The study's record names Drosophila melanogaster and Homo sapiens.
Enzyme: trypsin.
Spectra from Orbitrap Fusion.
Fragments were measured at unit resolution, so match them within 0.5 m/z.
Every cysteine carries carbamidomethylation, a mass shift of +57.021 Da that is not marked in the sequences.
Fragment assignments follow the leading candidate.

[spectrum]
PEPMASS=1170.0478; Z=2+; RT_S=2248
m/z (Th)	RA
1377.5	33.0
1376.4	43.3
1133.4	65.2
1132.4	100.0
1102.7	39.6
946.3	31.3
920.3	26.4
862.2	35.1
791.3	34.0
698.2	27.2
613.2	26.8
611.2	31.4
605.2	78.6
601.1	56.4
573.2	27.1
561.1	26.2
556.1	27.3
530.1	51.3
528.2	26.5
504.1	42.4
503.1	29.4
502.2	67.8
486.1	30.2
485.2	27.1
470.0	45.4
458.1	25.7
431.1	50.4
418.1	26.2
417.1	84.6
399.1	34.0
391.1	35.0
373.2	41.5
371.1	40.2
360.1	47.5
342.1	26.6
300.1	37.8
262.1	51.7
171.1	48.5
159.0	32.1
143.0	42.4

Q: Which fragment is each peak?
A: [(262.1, "y2"), (391.1, "y3"), (504.1, "y4"), (605.2, "y5"), (791.3, "y6"), (920.3, "y7"), (1132.4, "y9"), (1376.4, "y11"), (171.1, "b2"), (417.1, "b4"), (530.1, "b5"), (601.1, "b6"), (862.2, "b8"), (399.1, "b4-H2O"), (698.2, "b7-NH3"), (946.3, "b9-NH3"), (143.0, "a2"), (502.2, "a5"), (573.2, "a6"), (159.0, "immonium W"), (418.1, "b4 isotope"), (1133.4, "y9 isotope"), (1377.5, "y11 isotope")]

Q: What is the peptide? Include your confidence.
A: AVMDLANFTPFPDEWTIEDK [99%]

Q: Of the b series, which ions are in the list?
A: b2, b4, b5, b6 and b8.